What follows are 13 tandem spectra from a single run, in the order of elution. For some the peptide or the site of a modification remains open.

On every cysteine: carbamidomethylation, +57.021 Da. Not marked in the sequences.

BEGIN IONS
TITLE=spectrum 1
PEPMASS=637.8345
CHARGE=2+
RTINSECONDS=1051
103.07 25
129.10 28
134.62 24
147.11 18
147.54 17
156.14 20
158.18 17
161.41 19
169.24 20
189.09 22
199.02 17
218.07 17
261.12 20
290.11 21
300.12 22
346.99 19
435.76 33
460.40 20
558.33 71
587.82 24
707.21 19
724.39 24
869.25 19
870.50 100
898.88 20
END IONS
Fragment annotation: 870.50 (y8) | 558.33 (y5) | 435.76 (y8 2+) | 129.10 (y1-H2O) | 189.09 (b2) | 300.12 (b3-H2O) | 147.11 (y1)
Call: TSESPSKPGEKK [90%]
Monoisotopic mass: 1273.6514 Da
Mass error: +2.4 ppm
Explained intensity: 45%
Protein: Isoform 5 of Calpastatin (CAST, P20810-5)
Position in protein: 31-42
Species: Homo sapiens

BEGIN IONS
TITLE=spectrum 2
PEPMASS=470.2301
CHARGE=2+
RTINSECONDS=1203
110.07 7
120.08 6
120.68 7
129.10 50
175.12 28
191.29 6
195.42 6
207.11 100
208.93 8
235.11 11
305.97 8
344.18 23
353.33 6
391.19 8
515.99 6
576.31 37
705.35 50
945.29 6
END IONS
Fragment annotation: 207.11 (a2) | 705.35 (y6) | 576.31 (y5) | 175.12 (y1) | 344.18 (y6-H2O 2+) | 235.11 (b2) | 391.19 (y3) | 120.08 (Imm-F)
Call: SFEGKTDR [98%]
Monoisotopic mass: 938.4458 Da
Mass error: -0.1 ppm
Explained intensity: 70%
Protein: Insulin-degrading enzyme (IDE, P14735)
Position in protein: 484-491
Species: Homo sapiens

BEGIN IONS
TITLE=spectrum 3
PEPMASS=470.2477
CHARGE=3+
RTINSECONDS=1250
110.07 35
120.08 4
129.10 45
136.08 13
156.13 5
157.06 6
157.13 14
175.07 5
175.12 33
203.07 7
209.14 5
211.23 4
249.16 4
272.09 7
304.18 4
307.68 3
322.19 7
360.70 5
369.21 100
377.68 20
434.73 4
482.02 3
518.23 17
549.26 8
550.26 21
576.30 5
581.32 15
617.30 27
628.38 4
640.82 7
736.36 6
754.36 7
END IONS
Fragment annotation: 369.21 (y6 2+) | 110.07 (Imm-H) | 175.12 (y1) | 640.82 (y11 2+) | 576.30 (y10 2+) | 360.70 (y6-NH3 2+)
Call: KEEVADPTAHRR [90%]
Monoisotopic mass: 1407.7219 Da
Mass error: -0.4 ppm
Explained intensity: 41%
Protein: KN motif and ankyrin repeat domain-containing protein 2 (KANK2, Q63ZY3)
Position in protein: 486-497
Species: Homo sapiens

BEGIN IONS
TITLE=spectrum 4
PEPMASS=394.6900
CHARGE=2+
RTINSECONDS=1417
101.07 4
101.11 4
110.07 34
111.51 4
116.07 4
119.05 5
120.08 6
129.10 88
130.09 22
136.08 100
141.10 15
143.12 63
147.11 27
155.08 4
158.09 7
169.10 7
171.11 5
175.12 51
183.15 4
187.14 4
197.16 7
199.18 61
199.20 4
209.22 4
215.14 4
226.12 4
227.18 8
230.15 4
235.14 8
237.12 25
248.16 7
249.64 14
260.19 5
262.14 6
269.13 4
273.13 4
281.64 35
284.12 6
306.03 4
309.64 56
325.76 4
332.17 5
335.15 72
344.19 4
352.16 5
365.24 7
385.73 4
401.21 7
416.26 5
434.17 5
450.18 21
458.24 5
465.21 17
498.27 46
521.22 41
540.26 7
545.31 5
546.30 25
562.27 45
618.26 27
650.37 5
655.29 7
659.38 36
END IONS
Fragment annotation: 335.15 (y2) | 143.12 (a2) | 309.64 (y5 2+) | 175.12 (y1) | 521.22 (y4) | 618.26 (y5) | 450.18 (y3) | 158.09 (y1-NH3) | 284.12 (internal PAD) | 171.11 (b2)
Call: GLPADCR [98%]
Monoisotopic mass: 787.3647 Da
Mass error: +1.0 ppm
Explained intensity: 31%
Protein: Serine/threonine-protein phosphatase 6 regulatory subunit 2 (PPP6R2, O75170)
Position in protein: 506-512
Species: Homo sapiens

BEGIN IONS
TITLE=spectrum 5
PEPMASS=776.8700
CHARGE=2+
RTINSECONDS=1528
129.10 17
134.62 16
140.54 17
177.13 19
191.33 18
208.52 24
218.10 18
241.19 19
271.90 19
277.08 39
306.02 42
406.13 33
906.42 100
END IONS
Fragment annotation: 906.42 (y9) | 277.08 (b2) | 406.13 (b3) | 129.10 (y1-H2O)
Call: M(ox)EEIKPASASCVSK [60%]

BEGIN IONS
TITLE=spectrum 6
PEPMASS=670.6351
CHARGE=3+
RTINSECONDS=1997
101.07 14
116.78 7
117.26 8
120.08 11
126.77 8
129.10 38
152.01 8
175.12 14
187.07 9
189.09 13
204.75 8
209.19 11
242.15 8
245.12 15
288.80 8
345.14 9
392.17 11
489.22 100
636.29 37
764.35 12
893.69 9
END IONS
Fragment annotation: 489.22 (y4) | 636.29 (y5) | 245.12 (y4 2+) | 101.07 (Imm-Q) | 175.12 (y1) | 189.09 (a2) | 764.35 (y6) | 120.08 (Imm-F) | 392.17 (y3) | 345.14 (b3) | 187.07 (internal EG) | 242.15 (internal QL)
Call: SEQLKEESEGEQFPGCR [90%]
Monoisotopic mass: 2008.8796 Da
Mass error: +1.9 ppm
Explained intensity: 71%
Protein: Spondin-1 (SPON1, Q9HCB6)
Position in protein: 740-756
Species: Homo sapiens

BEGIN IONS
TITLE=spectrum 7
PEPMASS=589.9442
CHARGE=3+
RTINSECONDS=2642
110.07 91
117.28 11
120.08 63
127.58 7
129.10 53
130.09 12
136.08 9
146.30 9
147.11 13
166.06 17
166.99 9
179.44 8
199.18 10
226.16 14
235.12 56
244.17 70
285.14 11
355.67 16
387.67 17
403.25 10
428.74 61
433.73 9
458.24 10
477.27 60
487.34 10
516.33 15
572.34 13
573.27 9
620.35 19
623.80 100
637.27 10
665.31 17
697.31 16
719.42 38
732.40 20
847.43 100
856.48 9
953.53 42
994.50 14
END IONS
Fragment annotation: 847.43 (b7) | 623.80 (b10 2+) | 110.07 (Imm-H) | 244.17 (y2) | 120.08 (b2-NH3 2+) | 129.10 (y1-H2O) | 732.40 (b6) | 387.67 (y6 2+) | 355.67 (y6-CH4SO 2+) | 697.31 (b11 2+) | 516.33 (b4) | 994.50 (b8) | 226.16 (y2-H2O) | 147.11 (y1) | 130.09 (y1-NH3) | 285.14 (internal FH) | 403.25 (b3) | 637.27 (y5) | 458.24 (y4-CH4SO) | 573.27 (y5-CH4SO)
Call: RVFITDDFHDM(ox)MPK [95%]; else RVFITDDFHDMM(ox)PK [5%]
The fragments leave the site open.
Monoisotopic mass: 1766.8120 Da
Mass error: -0.7 ppm
Explained intensity: 62%
Protein: Endoplasmin (HSP90B1, P14625)
Position in protein: 415-428
Species: Homo sapiens

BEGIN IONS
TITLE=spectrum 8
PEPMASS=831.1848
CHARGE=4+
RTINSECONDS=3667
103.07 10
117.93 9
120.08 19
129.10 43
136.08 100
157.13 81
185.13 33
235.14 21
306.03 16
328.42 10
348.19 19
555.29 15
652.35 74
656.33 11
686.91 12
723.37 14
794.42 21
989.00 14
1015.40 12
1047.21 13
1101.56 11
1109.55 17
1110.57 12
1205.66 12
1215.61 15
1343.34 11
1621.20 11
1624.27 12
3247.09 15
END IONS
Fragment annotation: 136.08 (Imm-Y) | 157.13 (a2) | 652.35 (y6) | 129.10 (y1-H2O) | 185.13 (b2) | 794.42 (y8) | 120.08 (Imm-F) | 348.19 (b3) | 1109.55 (y11) | 555.29 (y5) | 723.37 (y7)
Call: ALYVSDKLQAGTVFVNTYNKTDVAAPFGGFK [60%]

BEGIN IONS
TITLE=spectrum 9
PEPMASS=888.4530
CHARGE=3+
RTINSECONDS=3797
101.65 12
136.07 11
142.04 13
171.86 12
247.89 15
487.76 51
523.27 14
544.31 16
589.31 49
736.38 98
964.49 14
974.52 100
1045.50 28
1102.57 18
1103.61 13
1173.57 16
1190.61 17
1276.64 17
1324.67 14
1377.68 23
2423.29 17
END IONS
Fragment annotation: 974.52 (y8) | 736.38 (b6) | 487.76 (y8 2+) | 589.31 (b5) | 1045.50 (b9) | 1377.68 (y13) | 1102.57 (y10) | 1276.64 (y12) | 544.31 (y5) | 1173.57 (b10) | 523.27 (y9 2+) | 964.49 (y18 2+)
Call: (pyro)-QLLHNFPPDQLTSSGAPFWSGPKR [90%]
Monoisotopic mass: 2662.3292 Da
Mass error: +3.0 ppm
Explained intensity: 78%
Protein: Ubiquitin-like modifier-activating enzyme 1 (UBA1, P22314)
Position in protein: 724-747
Species: Homo sapiens

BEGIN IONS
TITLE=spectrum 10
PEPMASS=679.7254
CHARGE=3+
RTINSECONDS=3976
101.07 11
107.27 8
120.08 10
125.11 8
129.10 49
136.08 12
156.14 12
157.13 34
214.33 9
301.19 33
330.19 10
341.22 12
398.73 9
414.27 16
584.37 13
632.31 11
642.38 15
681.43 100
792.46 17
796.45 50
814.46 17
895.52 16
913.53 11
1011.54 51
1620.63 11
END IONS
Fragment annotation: 681.43 (y7) | 1011.54 (y10) | 796.45 (b8-H2O) | 129.10 (y1-H2O) | 301.19 (y3) | 814.46 (b8) | 792.46 (y8-NH3) | 895.52 (b9-H2O) | 414.27 (y4) | 642.38 (b6) | 584.37 (y6) | 341.22 (y7 2+) | 913.53 (b9) | 101.07 (Imm-Q) | 398.73 (b8-H2O 2+)
Call: SALKELATVLSDQPGLLGPK [90%]
Monoisotopic mass: 2036.1518 Da
Mass error: +1.3 ppm
Explained intensity: 77%
Protein: Nck-associated protein 1 (NCKAP1, Q9Y2A7)
Position in protein: 348-367
Species: Homo sapiens

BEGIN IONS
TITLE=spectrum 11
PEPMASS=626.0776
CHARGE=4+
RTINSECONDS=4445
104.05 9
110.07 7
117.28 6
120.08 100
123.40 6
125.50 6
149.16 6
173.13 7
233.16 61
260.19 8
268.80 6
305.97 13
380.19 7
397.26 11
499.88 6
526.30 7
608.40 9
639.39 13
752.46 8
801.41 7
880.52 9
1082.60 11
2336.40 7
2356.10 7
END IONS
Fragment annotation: 120.08 (Imm-F) | 233.16 (a2) | 639.39 (y5) | 397.26 (y3) | 1082.60 (y9) | 880.52 (y7) | 104.05 (Imm-M) | 752.46 (y6) | 260.19 (y2) | 380.19 (internal LEH) | 526.30 (y4) | 110.07 (Imm-H)
Call: FLAENNKLCETVMAQILEHLK [90%]
Monoisotopic mass: 2500.2818 Da
Mass error: -0.2 ppm
Explained intensity: 75%
Protein: VPS35 endosomal protein-sorting factor-like (VPS35L, Q7Z3J2)
Position in protein: 856-876
Species: Homo sapiens

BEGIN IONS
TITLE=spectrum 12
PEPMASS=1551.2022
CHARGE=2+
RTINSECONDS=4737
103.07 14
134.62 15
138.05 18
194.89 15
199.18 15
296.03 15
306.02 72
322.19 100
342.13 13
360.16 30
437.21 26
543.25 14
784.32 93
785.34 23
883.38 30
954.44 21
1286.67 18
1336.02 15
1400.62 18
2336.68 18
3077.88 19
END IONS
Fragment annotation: 322.19 (y2) | 784.32 (y6) | 883.38 (y7) | 360.16 (b3) | 437.21 (y3) | 954.44 (y8)
Call: MDLIDLEDETIDAEVMNSLAVTMDDFR [60%]

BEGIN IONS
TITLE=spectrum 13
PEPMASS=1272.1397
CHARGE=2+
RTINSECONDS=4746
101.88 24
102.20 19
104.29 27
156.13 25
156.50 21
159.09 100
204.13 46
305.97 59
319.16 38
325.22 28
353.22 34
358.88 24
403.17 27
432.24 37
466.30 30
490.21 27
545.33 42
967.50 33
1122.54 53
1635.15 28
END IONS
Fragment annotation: 159.09 (Imm-W) | 204.13 (y2) | 545.33 (y5) | 319.16 (y3) | 432.24 (y4) | 353.22 (internal PVGV) | 967.50 (y9) | 466.30 (internal PVGVL) | 403.17 (b3-H2O) | 490.21 (b4-H2O)
Call: FSWSPVGVLMNVMQSATYLLDGK [60%]

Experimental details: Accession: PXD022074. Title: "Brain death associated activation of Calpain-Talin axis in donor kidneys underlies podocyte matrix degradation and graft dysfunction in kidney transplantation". Organism(s): Homo sapiens. Proteins were proteolysed with trypsin. Source instrument: Q Exactive HF.